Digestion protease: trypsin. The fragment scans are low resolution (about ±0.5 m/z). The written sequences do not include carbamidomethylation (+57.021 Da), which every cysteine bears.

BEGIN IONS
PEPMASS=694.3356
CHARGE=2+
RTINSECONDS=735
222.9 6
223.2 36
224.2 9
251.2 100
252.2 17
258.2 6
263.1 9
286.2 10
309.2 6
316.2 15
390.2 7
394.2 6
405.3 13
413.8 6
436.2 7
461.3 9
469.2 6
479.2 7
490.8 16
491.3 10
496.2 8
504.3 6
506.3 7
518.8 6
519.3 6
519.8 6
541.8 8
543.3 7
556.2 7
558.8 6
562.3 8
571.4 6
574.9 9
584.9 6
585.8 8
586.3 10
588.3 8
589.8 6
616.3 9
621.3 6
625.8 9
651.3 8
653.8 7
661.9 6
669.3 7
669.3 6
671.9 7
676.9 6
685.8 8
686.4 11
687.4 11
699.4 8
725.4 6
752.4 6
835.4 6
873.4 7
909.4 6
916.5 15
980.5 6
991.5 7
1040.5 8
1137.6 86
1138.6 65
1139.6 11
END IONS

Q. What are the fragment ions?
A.
a2: 223.2
b2: 251.2
y2-NH3: 258.2
b4: 405.3
y3: 461.3
a5: 506.3
y10²⁺: 625.8
y5: 725.4
b8-H2O: 909.4
y8: 1040.5
y9: 1137.6
y9+i: 1138.6

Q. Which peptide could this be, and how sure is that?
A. HLPGEETYWQK, probability 0.99

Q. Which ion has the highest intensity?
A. The signal at m/z 251.2 corresponds to b2, namely the first 2 residues (HL), charge 1+.

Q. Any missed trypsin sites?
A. None.

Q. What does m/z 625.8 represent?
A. The ion y10²⁺ accounts for m/z 625.8: the last 10 residues (LPGEETYWQK), charge 2+.